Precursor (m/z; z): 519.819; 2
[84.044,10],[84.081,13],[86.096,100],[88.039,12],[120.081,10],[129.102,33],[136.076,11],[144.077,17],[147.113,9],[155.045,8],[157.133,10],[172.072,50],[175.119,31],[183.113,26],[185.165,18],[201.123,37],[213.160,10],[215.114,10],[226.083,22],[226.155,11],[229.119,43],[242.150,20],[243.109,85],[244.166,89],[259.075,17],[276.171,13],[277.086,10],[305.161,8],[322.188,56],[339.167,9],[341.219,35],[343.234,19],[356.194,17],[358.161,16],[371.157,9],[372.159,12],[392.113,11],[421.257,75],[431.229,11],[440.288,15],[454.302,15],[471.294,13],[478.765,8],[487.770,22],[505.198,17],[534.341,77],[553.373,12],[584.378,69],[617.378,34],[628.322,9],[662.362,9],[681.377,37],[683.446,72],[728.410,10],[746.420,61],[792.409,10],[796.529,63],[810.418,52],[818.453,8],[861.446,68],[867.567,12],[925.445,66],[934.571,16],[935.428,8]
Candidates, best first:
1) NGALVLQVPK - 99%
Share of listed intensity explained: 46%
Cleavages seen: 8 of 9
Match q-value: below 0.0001
Protein: Protease Do-like 8 (KIW84_011892, A0A9D5BG97)
Taxon: Pisum sativum
Labelled peaks:
- imm. Q-NH3, 84.04
- imm. K-NH3, 84.08
- imm. L/I, 86.10
- y1-H2O, 129.10
- a2, 144.08
- y1, 147.11
- b2-NH3, 155.05
- b2, 172.07
- a3, 215.11
- b3-NH3, 226.08
- y2-H2O, 226.16
- int(GAL), 242.15
- b3, 243.11
- y2, 244.17
- b4-NH3, 339.17
- int(VLQ), 341.22
- y3, 343.23
- b4, 356.19
- int(VLQV), 440.29
- int(LVLQ), 454.30
- y4, 471.29
- y5, 584.38
- y6, 683.45
- y7, 796.53
- y8, 867.57
Likely also present: LDEM[Oxidation]IVFR (2+, m/z 519.77): y1 175.12, b2 229.12, y2 322.19, b3 358.16, y3 421.26, b4 505.20, y4 534.34, y5 681.38, y6 810.42, y7 925.45

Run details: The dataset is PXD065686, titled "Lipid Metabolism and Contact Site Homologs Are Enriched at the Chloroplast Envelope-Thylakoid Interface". Sample from Lathyrus oleraceus. Sample conditions: material: chloroplast membrane fraction; extract: sucrose gradient membrane fraction, in-gel tryptic digest. Cleavage enzyme: trypsin. The data come from Orbitrap Eclipse.